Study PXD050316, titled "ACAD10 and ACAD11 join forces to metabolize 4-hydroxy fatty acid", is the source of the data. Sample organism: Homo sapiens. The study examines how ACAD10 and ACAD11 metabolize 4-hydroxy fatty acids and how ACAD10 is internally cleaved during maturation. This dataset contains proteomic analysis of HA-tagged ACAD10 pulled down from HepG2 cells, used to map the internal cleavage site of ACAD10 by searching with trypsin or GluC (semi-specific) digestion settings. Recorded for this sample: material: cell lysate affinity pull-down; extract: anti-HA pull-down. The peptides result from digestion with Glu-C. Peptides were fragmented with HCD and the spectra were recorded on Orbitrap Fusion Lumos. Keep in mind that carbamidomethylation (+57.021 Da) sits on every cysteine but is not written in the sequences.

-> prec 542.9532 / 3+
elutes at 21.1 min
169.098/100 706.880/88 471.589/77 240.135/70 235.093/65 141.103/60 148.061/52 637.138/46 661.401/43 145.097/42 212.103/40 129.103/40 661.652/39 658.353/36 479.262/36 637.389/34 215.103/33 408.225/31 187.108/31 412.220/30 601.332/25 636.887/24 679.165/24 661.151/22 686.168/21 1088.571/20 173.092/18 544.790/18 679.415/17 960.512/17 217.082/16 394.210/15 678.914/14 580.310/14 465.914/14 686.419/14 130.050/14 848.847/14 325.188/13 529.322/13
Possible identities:
- VDPNIQAVRTQEKE	0.90
Modifications: none; Theoretical neutral mass: 1625.8373 Da; Intensity explained: 32%; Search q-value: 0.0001; Source protein: Keratin, type II cytoskeletal 8 (KRT8, P05787); Position in protein: 80-93; Order not fixed by the main ion series: V1-D2, A7-K13
Assigned peaks: 130.050 is y1-H2O | 148.061 is y1 | 187.108 is a2 | 215.103 is b2 | 325.188 is int(PNI) | 471.589 is y12^3 | 544.790 is y9^2 | 601.332 is y10^2 | 658.353 is y11^2 | 706.880 is y12^2 | 960.512 is y8 | 1088.571 is y9